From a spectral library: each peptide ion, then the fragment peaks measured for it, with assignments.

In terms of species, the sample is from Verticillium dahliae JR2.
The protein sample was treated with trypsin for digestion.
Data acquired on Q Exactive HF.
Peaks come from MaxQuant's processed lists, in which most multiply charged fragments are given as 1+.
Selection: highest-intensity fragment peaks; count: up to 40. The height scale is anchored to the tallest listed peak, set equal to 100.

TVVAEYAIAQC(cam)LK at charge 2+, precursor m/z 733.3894
```text
101.071(4) Q immonium
129.103(8) y1-18
130.086(5) y1-17
136.076(8) Y immonium
143.118(11) VA-28 internal
147.113(7) y1
157.133(4) AI-28 internal
159.092(14)
171.113(18) VA internal
173.129(100) a2
175.119(4)
185.128(5) AI internal
201.123(96) b2
244.165(4)
254.148(4)
255.170(5)
300.155(12) VAE internal
300.191(29) b3
353.218(4) b4-18
360.132(4) AQC(cam) internal
364.149(8) AEY internal
371.224(7)
383.191(7)
420.228(26) y3
435.189(4) AEYA internal
482.260(6) b5-18
500.272(4) b5
530.269(5)
531.260(10) y4-17
548.285(17) y4
617.296(4)
619.324(50) y5
716.360(5) b7-18
803.443(37) y7
930.497(5)
931.497(15)
966.510(39) y8
1095.549(25) y9
1166.587(42) y10
1265.663(15) y11
```
Conf.: 0.99

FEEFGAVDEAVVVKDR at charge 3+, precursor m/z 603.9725
```text
129.102(19)
136.076(19)
159.091(21)
159.113(12)
175.119(38) y1
183.150(30)
186.091(12)
187.144(14)
211.144(21)
215.139(11)
249.123(100) a2
259.110(14) b2-18
276.133(17) FGA internal
277.118(65) b2
282.108(12)
302.098(43)
316.128(12)
340.186(22)
401.165(15)
406.160(16) b3
418.240(20) y3
482.234(17)
517.309(39) y4
553.272(40)
616.378(49) y5
620.353(12)
666.358(43)
707.388(54)
715.447(35) y6
786.482(30) y7
795.400(65)
806.450(44)
905.521(12)
908.485(12)
915.525(27) y8
1005.535(24)
1030.553(69) y9
1129.631(15)
1207.608(25)
1257.678(18) y12
```
Conf.: 0.99

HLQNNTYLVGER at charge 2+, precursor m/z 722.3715
```text
101.071(4) Q immonium
110.072(66) H immonium
120.081(5)
129.102(10)
136.076(5) Y immonium
138.066(7)
147.113(4)
155.082(5)
175.119(15) y1
178.134(11)
198.088(6)
206.128(4)
218.150(12)
223.155(87) a2
242.149(4) LQ internal
251.150(100) b2
283.176(7)
311.173(4)
344.168(5)
361.195(37) b3-18
379.207(5) b3
460.251(9) y4
573.338(7) y5
580.273(4)
651.350(8)
713.367(5) prec-18^2+
736.399(7) y6
837.446(8) y7
951.489(10) y8
1048.505(6) y9-17
1065.533(38) y9
1175.574(6) y10-18
1176.564(24) y10-17
1193.589(96) y10
1204.560(6)
1274.594(5)
1306.674(32) y11
1408.698(8)
1426.717(12)
1443.735(57) prec
```
Conf.: 0.99

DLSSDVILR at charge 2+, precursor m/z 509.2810
```text
72.081(1) V immonium
86.097(19) L/I immonium
88.039(1) a1
120.080(3)
129.102(1)
136.075(4)
138.092(1)
141.102(4)
156.102(1)
157.061(1) SS-18 internal
175.071(2) SS internal
175.119(9) y1
183.113(6)
201.123(100) a2
222.673(3)
223.107(3)
229.118(17) b2
264.987(1)
266.982(1)
271.175(1) y2-17
272.087(1) SSD-18 internal
288.202(2) y2
290.097(2) SSD internal
298.139(1) b3-18
316.148(2) b3
384.256(1) y3-17
389.165(4) SSDV internal
401.286(5) y3
500.353(14) y4
615.383(7) y5
702.414(17) y6
753.419(3)
771.428(2) y7-18
789.448(52) y7
```
Conf.: 0.99

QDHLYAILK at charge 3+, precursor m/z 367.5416
```text
157.134(60) AI-28 internal
170.059(4)
175.119(13)
182.522(3)
185.128(26) AI internal
185.165(4)
187.144(4) y3^2+
199.179(3)
215.101(3)
224.612(3)
235.107(2) YA internal
242.187(4) y2-18
249.160(3)
260.196(38) y2
305.160(11)
306.643(8)
322.149(3)
322.188(36)
336.129(9)
348.192(3) LYA internal
363.139(11) b3-18
364.125(43) b3-17
373.282(14) y3
381.149(5) b3
444.318(17) y4
449.215(15)
451.230(35)
476.228(2) b4-18
477.209(40) b4-17
521.308(9)
550.299(100)
607.379(11) y5
612.278(9)
636.334(7)
640.272(38) b5-17
698.344(3)
711.312(38) b6-17
720.466(3) y6
797.453(3)
824.379(4)
```
Conf.: 0.99